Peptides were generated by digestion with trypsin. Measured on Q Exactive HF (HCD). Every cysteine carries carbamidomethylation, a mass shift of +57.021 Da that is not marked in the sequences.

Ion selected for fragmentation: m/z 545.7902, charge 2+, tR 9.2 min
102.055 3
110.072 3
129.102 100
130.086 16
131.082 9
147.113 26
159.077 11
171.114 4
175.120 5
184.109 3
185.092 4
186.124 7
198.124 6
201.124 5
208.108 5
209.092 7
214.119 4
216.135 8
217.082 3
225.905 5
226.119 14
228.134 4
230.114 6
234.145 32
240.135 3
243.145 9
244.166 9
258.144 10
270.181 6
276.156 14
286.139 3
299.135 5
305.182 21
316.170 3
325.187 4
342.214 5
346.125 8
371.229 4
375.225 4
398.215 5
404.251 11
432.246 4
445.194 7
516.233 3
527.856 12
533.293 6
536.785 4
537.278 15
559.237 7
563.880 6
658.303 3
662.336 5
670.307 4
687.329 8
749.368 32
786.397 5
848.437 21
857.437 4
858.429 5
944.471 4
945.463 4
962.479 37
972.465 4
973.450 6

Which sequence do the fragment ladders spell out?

Precursor: m/z 545.7902; charge: 2+; neutral mass: 1089.566 Da.

y series (read from the C-terminus; start 19.018, water plus a proton):
y1 147.113: +128.095 = K
y2 234.145: +87.032 = S
y3 305.182: +71.037 = A
y4 404.251: +99.069 = V
y5 533.293: +129.042 = E
y6 662.336: +129.043 = E
y7 749.368: +87.032 = S
y8 848.437: +99.069 = V
y9 962.479: +114.042 = N
How far from the last y ion to MH+? 128.09 = K

b series (read from the N-terminus; start 1.007, a proton):
b2 243.145: +242.138 = a gap that could be E + L/I, or K + N
b3 342.214: +99.069 = V
b(n) 687.329: +345.115 = a stretch that the mass alone does not identify
b(n) 786.397: +99.068 = V
b(n) 857.437: +71.040 = A
b(n) 944.471: +87.034 = S
Subtract the last b ion from the whole peptide (MH+, less water): 128.09 = K

The match is the peptide KNVSEEVASK. Its calculated mass is 1089.567 Da.

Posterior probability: 99%
Fragment annotation: Imm-E = 102.055; y1-H2O = 129.102; y1-NH3 = 130.086; internal AS-CO = 131.082; y1 = 147.113; internal AS = 159.077; internal VA = 171.114; internal NV-CO = 186.124; internal NV = 214.119; y2-H2O = 216.135; internal SE = 217.082; b2-NH3 = 226.119; y2 = 234.145; b2 = 243.145; y5-H2O++ = 258.144; y3 = 305.182; b3-NH3 = 325.187; b3 = 342.214; internal SEE = 346.125; y4 = 404.251; internal VSEE = 445.194; y5 = 533.293; p-H2O++ = 536.785; p-NH3++ = 537.278; y6 = 662.336; b6-NH3 = 670.307; b6 = 687.329; y7 = 749.368; b7 = 786.397; y8 = 848.437; b8 = 857.437; b9 = 944.471; y9 = 962.479